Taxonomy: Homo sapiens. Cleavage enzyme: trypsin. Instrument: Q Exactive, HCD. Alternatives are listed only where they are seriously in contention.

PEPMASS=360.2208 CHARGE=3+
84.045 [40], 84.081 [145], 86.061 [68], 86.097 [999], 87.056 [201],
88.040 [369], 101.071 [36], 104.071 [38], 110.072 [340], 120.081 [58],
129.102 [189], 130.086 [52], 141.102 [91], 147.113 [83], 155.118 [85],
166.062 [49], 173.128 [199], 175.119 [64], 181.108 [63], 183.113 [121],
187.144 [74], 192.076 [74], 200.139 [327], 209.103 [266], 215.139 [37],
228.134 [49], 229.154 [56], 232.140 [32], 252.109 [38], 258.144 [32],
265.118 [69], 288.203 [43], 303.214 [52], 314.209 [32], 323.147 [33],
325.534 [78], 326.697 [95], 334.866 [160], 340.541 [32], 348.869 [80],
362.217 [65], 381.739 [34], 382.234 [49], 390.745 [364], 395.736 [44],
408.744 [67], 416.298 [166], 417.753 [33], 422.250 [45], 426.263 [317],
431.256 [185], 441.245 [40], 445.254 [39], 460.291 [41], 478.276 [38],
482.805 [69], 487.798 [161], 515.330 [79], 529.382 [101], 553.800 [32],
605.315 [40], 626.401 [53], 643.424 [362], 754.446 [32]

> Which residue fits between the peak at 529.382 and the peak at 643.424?
The match is asparagine (N): gap 114.042, residue mass 114.043.

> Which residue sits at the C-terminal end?
That is lysine (K).

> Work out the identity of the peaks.
y1+ +K 147.11
y2+ +R 303.21
y3+ +L 416.30
y4+ +I 529.38
y5+ +N 643.42
y6++ +H 390.75
y7++ +A 426.26
y8++ +L 482.81
b2+ +NL 228.13
y1-H2O+ 129.10
y1-NH3+ 130.09
y5-NH3+ 626.40
y6-NH3++ 382.23
y7-NH3++ 417.75
a1+ 87.06
a2+ 200.14
int(AH-CO) 181.11
int(AH) 209.10
int(HN) 252.11
int(AHN) 323.15
int(HNIL) 478.28
immonium K-NH3 84.08
immonium L/I 86.10
immonium H 110.07

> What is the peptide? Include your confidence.
NLAHNILRK
Match probability: 99%
Other possibilities: nothing close

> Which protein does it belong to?
Prolargin (PRELP, P51888), residues 227 to 235.

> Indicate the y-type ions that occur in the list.
y1, y2, y3, y4, y5, y6, y7 and y8.